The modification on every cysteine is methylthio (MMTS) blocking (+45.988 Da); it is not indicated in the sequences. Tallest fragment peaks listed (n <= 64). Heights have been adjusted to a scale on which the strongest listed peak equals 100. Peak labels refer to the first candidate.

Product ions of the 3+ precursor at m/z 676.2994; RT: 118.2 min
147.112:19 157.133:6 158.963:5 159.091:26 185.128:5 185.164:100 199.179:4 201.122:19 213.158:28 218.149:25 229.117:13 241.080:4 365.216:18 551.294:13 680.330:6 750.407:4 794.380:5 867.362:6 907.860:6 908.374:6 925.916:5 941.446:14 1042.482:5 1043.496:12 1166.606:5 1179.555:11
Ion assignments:
185.164: a2
213.158: b2
159.091: immonium W
218.149: y2
201.122: y2-NH3
147.112: y1
365.216: y3
941.446: y7
229.117: int VE
551.294: y4
1179.555: y9
680.330: y5
907.860: y14 2+
1042.482: y8
794.380: y6
Call: LVEEDDM[Oxidation]HTFNEWFAK
Est. probability: 99%
Could also be: n/a
Mods: oxidation on M7
Elemental formula: C91H127N21O30S
Error: -0.7 ppm
Species: Saccharomyces cerevisiae
Observed mass: 2025.876 Da
Residues whose order the peaks leave open: L1-V2, E3-M7

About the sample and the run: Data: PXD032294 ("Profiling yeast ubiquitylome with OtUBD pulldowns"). Species sampled: Saccharomyces cerevisiae. The study tests an affinity resin built from a high-affinity ubiquitin-binding domain (OtUBD) for enriching ubiquitylated proteins from budding yeast lysates. One experiment compares OtUBD resin with a control resin under native and denaturing lysis. A second compares OtUBD-enriched ubiquitylomes of wild-type yeast with E3 ligase deletion strains (bre1Δ, pib1Δ) by label-free quantitation. The sample: material: whole cell lysate, affinity pulldown eluate; medium: YPD; time: mid-exponential phase. Protease: trypsin. The instrument in this experiment was Q Exactive.